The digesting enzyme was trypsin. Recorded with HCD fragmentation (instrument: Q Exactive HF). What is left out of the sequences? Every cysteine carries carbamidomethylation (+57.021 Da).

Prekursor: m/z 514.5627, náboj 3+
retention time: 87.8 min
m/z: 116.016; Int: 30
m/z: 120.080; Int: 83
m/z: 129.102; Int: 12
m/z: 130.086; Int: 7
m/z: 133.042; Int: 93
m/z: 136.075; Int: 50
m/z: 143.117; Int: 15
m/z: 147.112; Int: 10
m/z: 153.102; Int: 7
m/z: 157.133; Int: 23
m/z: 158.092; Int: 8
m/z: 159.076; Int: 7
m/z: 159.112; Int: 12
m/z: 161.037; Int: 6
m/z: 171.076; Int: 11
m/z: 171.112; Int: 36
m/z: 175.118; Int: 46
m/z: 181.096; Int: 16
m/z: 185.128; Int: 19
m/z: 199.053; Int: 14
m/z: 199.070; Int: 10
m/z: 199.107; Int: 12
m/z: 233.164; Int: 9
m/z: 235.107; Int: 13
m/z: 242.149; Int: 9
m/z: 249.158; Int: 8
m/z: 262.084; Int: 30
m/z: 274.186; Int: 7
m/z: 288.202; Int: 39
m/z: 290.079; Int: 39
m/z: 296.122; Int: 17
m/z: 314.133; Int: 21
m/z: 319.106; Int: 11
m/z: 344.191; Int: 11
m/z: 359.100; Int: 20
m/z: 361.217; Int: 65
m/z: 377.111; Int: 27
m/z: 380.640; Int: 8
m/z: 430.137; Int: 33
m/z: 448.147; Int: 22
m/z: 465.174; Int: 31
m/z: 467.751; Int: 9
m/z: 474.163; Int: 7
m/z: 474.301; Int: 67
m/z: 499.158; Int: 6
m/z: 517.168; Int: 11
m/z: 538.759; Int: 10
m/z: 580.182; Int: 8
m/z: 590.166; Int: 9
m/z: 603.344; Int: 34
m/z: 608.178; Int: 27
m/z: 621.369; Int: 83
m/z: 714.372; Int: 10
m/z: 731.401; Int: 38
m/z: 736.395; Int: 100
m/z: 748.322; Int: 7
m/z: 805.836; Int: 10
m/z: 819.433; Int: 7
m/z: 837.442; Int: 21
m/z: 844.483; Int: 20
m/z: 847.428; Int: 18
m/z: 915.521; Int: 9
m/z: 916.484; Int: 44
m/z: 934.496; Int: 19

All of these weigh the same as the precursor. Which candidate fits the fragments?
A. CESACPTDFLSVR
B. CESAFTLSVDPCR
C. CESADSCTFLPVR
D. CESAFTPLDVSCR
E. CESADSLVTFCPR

Choose A, CESACPTDFLSVR.

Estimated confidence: high
Fragment annotation:
  120.08 Imm-F
  133.04 a1
  158.09 y1-NH3
  159.08 internal SA
  171.11 internal PT-CO
  175.12 y1
  181.10 internal PT-H2O
  199.11 internal PT
  262.08 a2
  274.19 y2
  290.08 b2
  296.12 internal PTD-H2O
  314.13 internal PTD
  319.11 internal SAC
  344.19 y3-NH3
  359.10 b3-H2O
  361.22 y3
  377.11 b3
  430.14 b4-H2O
  448.15 b4
  467.75 y8²⁺
  474.16 internal CPTD
  474.30 y4
  538.76 y9-H2O²⁺
  580.18 a5
  590.17 b5-H2O
  608.18 b5
  621.37 y5
  736.40 y6
  819.43 y7-H2O
  837.44 y7
  916.48 y8-H2O
  934.50 y8
Probably co-isolated: LAIQSLDIR [z=2] - b2 185.13, y2 288.20, y5 603.34, y6 731.40, y7 844.48, y8 915.52